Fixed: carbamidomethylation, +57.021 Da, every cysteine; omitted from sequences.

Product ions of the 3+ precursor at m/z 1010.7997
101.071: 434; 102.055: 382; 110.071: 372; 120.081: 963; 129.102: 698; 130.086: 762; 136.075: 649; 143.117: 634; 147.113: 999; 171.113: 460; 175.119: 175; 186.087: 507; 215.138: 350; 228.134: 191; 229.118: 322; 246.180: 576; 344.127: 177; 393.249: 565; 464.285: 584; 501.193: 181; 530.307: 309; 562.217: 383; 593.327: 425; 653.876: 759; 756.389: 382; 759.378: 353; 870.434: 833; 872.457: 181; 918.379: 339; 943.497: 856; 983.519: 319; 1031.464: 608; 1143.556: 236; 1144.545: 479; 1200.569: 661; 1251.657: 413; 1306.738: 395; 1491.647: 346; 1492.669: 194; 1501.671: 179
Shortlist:
1) MTEAEVEQLLAGQEDANGCINYEAFVK selected as M+1: 0.50
2) MTEAEVEQLLAGQEDAN[Deamidated]GCINYEAFVK: 0.35
Protein match: Myosin light chain 4 (MYL4, P12829)
Protein positions: 166-192
Peak annotations for the first candidate: 147.113 is y1 | 246.180 is y2 | 393.249 is y3 | 464.285 is y4 | 593.327 is y5 | 756.389 is y6 | 870.434 is y7 | 983.519 is y8 | 1143.556 is y9 | 1200.569 is y10 | 562.217 is b5 | 918.379 is b8 | 1031.464 is b9 | 1144.545 is b10 | 129.102 is y1-H2O | 130.086 is y1-NH3 | 344.127 is b3-H2O | 186.087 is GQ internal | 228.134 is IN internal | 229.118 is EV internal | 101.071 is Q immonium | 102.055 is E immonium | 120.081 is F immonium | 136.075 is Y immonium

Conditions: The sample was sourced from Homo sapiens. Sample conditions: method: strong cation exchange fractionation; extract: strong cation exchange peptide fraction; fraction: SCX fraction 4. Enzyme used for proteolysis: trypsin. Peptides were fragmented with HCD.